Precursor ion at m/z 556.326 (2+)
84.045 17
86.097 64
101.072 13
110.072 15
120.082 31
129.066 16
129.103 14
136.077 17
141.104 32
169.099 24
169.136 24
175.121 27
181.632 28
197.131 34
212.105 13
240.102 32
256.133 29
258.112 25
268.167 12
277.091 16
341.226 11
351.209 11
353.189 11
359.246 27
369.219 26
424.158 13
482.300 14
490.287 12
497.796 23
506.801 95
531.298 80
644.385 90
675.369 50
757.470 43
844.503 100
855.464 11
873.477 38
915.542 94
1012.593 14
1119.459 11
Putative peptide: VPASLIGDALR
Est. probability: 99%
Runners-up: n/a
Modifications: none
Molecular formula: C49H86N14O15
Matched intensity: 67%
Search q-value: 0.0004
Observed mass: 1110.637 Da
Explained peaks: 175.12 (y1); 359.25 (y3); 531.30 (y5); 644.39 (y6); 757.47 (y7); 844.50 (y8); 915.54 (y9); 1012.59 (y10); 506.80 (y10^2); 197.13 (b2); 268.17 (b3); 497.80 (y10-H2O^2); 169.14 (a2); 141.10 (internal-PA-CO); 169.10 (internal-PA); 256.13 (internal-PAS); 369.22 (internal-PASL); 86.10 (imm. L/I)

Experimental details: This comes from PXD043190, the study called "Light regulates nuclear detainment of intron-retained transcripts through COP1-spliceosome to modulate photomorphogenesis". The analysed material came from Arabidopsis thaliana. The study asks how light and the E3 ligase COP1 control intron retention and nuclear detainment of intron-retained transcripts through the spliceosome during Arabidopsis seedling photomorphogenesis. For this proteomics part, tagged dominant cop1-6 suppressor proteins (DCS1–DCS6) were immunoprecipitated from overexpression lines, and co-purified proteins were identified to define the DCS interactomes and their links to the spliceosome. The sample: genotype: DCS3 overexpression (HA tag); treatment: immunoprecipitation bait DCS3 (HA tag). Cleaved with trypsin. How were the spectra acquired? On Orbitrap Fusion, using HCD.